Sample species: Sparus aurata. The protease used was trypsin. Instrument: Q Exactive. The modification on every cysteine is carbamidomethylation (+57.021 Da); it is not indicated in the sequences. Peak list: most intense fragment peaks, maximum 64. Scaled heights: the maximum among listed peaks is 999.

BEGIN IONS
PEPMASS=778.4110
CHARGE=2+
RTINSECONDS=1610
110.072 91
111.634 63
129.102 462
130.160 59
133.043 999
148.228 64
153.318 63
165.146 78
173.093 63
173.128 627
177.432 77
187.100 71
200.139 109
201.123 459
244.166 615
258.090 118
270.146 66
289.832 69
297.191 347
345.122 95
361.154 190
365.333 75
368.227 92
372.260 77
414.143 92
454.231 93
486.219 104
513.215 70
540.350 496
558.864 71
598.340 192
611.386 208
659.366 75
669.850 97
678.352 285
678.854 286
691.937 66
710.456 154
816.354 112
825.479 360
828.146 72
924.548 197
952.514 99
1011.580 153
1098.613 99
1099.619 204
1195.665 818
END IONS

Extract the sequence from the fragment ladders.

Taking the precursor at m/z 778.4110 with its charge of 2+, we get a neutral mass of 1554.807 Da.

y series read C-terminus first; origin at water plus a proton (19.018):
y2 244.166: +225.148 = tentatively K + P, order unknown
y3 372.260: +128.094 = K
y5 540.350: +168.090 = tentatively A + P, order unknown
y6 611.386: +71.036 = A
y7 710.456: +99.070 = V
y8 825.479: +115.023 = D
y9 924.548: +99.069 = V
y10 1011.580: +87.032 = S
y11 1098.613: +87.033 = S
y12 1195.665: +97.052 = P
From the final y ion to the whole peptide (MH+): 360.15 = an unassigned stretch

b ions in order from the N-terminus, measured from a proton (1.007):
b2 201.123: +200.116 = tentatively L/I + S, or T + V, order unknown
b3 361.154: +160.031 = C(+57.02)

So far the sequence reads [200.116]CPSSVDVA[168.090]K[225.148], with masses in place of the unread parts.

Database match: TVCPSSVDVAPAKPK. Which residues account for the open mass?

200.116 Da is TV, whose residues add up to 200.116.
168.090 Da is PA, whose residues add up to 168.090.
225.148 Da is PK, whose residues add up to 225.148.
The whole peptide comes to 1554.808 Da, against 1554.807 measured.

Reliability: 0.99
Peak annotations: y1-18 = 129.102, immonium C(cam) = 133.043, a2 = 173.128, internal AK = 200.139, b2 = 201.123, y2 = 244.166, internal CP = 258.090, internal PAK = 297.191, internal CPS = 345.122, b3 = 361.154, internal APAK = 368.227, y3 = 372.260, internal PSSVD = 486.219, y5 = 540.350, y12^2 = 598.340, y6 = 611.386, y13^2 = 678.352, y13^2 13C = 678.854, y7 = 710.456, y8 = 825.479, y9 = 924.548, y10 = 1011.580, y11 = 1098.613, y12 = 1195.665